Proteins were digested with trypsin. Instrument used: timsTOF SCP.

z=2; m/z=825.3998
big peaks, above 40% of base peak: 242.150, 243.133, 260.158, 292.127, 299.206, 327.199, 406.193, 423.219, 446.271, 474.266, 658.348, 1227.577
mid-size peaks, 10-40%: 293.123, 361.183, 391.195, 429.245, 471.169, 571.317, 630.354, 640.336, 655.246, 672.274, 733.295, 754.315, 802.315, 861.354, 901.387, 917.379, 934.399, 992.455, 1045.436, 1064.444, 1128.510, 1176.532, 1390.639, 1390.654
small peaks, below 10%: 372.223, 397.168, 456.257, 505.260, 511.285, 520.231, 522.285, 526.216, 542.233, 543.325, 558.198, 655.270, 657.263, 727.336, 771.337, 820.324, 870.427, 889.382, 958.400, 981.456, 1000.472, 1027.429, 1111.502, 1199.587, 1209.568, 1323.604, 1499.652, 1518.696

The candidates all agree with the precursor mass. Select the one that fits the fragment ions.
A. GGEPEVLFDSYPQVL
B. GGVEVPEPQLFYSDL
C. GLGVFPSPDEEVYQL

C

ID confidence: secure, 99%
Labelled peaks: 474.266 b5+, 1227.577 b12+, 292.127 int(YQ), 446.271 a5+, 299.206 a4+, 423.219 y3+, 406.193 y3-NH3+, 260.158 y2+, 327.199 b4+, 658.348 b7+, 243.133 y2-NH3+, 1128.510 b11+, 1390.639 b13+, 1176.532 y10+, 571.317 b6+, 992.455 y8+, 655.246 int(PSPDEE), 630.354 a7+, 640.336 b7-H2O+, 471.169 int(PDEE), 733.295 int(PDEEVY), 391.195 int(VYQ), 1209.568 b12-H2O+, 1518.696 b14+, 522.285 y4+, 543.325 a6+, 520.231 int(EVYQ), 1323.604 y11+, 1199.587 a12+, 397.168 int(PSPD), 456.257 b5-H2O+, 505.260 y4-NH3+, 870.427 b9+, 981.456 b10-H2O+